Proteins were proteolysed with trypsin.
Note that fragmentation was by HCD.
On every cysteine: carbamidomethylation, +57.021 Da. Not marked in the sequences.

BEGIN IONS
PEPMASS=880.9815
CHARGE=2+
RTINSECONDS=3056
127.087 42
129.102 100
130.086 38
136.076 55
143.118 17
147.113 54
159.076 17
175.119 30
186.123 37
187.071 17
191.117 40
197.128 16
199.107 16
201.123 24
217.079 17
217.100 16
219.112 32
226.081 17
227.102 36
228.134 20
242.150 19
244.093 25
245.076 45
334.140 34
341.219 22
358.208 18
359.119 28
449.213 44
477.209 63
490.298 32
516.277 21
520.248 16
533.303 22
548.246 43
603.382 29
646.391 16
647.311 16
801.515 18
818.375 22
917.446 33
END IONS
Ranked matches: none found
Neutral mass: 1759.948 Da